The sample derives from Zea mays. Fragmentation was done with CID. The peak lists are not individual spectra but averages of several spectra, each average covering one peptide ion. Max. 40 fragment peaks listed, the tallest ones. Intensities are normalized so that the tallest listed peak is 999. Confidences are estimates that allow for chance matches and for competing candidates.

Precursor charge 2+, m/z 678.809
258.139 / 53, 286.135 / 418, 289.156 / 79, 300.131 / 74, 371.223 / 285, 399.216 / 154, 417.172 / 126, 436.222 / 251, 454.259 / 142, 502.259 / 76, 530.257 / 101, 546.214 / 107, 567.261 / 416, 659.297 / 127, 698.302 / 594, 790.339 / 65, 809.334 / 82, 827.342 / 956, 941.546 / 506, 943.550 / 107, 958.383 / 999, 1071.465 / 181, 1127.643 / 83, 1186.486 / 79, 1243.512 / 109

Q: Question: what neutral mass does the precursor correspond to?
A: 1355.603 Da = 2 × (m/z − 1.00728).

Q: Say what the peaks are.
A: 958.383 y8 | 827.342 y7 | 698.302 y6 | 286.135 b3 | 567.261 y5 | 371.223 a4 | 436.222 y4 | 1071.465 y9 | 399.216 b4 | 659.297 b6 | 417.172 internal-GDIM | 1243.512 y11 | 530.257 b5 | 809.334 y7-H2O | 1186.486 y10 | 289.156 y3 | 502.259 a5 | 790.339 b7 | 258.139 a3

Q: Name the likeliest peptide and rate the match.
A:
1. LGDIMEMMFGGR, very strong

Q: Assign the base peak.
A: The peak at m/z 958.383 belongs to y8, i.e. the last 8 residues (MEMMFGGR), charge 1+.